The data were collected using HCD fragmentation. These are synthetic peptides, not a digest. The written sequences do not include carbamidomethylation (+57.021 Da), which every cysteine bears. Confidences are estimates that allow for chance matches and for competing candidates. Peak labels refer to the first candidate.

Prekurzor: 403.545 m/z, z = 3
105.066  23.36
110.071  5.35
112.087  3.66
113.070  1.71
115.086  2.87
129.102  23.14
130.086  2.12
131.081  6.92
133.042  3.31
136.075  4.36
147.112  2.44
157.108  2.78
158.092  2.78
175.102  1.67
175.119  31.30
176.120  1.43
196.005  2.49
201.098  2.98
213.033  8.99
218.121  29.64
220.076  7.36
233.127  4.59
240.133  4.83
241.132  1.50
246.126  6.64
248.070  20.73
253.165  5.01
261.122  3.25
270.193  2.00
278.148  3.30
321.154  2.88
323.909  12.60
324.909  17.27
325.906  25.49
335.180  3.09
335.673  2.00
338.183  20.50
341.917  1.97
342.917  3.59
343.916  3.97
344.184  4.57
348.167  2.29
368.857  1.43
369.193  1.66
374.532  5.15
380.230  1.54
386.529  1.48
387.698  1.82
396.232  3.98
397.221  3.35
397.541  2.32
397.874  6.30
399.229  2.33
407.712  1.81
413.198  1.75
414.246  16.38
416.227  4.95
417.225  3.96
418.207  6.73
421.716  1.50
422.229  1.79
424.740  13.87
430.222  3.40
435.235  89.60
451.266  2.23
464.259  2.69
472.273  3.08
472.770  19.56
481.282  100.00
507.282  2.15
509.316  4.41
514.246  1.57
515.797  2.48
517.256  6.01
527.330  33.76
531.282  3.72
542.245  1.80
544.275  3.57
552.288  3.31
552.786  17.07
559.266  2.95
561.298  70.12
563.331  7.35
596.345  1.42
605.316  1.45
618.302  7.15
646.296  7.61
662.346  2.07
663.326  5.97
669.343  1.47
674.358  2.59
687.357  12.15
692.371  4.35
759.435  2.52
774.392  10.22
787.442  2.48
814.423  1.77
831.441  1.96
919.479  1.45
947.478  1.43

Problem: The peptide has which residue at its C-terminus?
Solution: Arginine, symbol R.

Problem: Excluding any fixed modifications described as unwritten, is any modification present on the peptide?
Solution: No, none to report.

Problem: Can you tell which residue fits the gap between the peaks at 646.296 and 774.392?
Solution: The gap equals 128.096 and corresponds to lysine (K), which has a residue mass of 128.095.

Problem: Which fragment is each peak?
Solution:
  175.119 y1
  338.183 y2
  435.235 y3
  218.121 y3 2+
  563.331 y4
  692.371 y5
  424.740 y6 2+
  481.282 y7 2+
  561.298 y8 2+
  374.532 y8 3+
  248.070 b2
  517.256 b4
  646.296 b5
  774.392 b6
  387.698 b6 2+
  157.108 y1-H2O
  158.092 y1-NH3
  321.154 y2-NH3
  417.225 y3-H2O
  418.207 y3-NH3
  674.358 y5-H2O
  831.441 y6-NH3
  416.227 y6-NH3 2+
  472.273 y7-H2O 2+
  472.770 y7-NH3 2+
  552.288 y8-H2O 2+
  552.786 y8-NH3 2+
  220.076 a2
  618.302 a5
  397.541 prec-H2O 3+
  233.127 internal PY-CO
  261.122 internal PY
  270.193 internal IR
  396.232 internal REK-H2O
  414.246 internal REK
  430.222 internal CIR
  527.330 internal IREK
  559.266 internal CIRE
  112.087 Imm-R-NH3
  133.042 Imm-C(cam)
  136.075 Imm-Y
  176.120 y1 iso1

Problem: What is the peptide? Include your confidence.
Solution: {"SCIREKPYR": "99%"}